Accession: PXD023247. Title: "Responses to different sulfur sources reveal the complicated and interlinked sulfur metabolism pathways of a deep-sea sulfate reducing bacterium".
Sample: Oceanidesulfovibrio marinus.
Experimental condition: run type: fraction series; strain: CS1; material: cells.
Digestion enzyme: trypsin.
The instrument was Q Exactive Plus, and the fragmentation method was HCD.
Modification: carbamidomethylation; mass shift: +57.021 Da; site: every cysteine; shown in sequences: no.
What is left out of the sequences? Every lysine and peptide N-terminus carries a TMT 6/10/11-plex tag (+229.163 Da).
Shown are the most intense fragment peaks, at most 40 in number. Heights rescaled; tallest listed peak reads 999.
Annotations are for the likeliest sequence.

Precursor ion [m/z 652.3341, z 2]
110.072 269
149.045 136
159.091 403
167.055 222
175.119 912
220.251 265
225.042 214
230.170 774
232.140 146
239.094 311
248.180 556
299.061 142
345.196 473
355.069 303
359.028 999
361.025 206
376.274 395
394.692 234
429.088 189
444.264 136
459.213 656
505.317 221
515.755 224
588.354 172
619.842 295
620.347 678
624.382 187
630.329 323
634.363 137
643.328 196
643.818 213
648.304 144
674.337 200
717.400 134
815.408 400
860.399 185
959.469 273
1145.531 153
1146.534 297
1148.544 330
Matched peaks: [(175.119, "y1 +R"), (674.337, "y5"), (860.399, "y7 +GE"), (959.469, "y8 +V"), (345.196, "b1 +D"), (444.264, "b2 +V"), (630.329, "b4 +GE"), (815.408, "b6 +AN"), (643.328, "p-H2O++"), (643.818, "p-NH3++"), (159.091, "immonium W"), (230.170, "intact tag")]
Peptide: DVGEANWQR
Est. probability: 0.99
Modifications: only the fixed ones
Molecular formula: C53[13C]4H87N16[15N]O18
Calculated mass: 1302.6520 Da
Precursor error: +1.3 ppm
Intensity explained: 35%
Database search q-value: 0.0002
From protein: HAMP domain-containing protein (E8L03_17095, A0ABX6NIQ4)
Position in protein: 282-290
Order not shown by the fragments: G3-E4, A5-N6, W7-Q8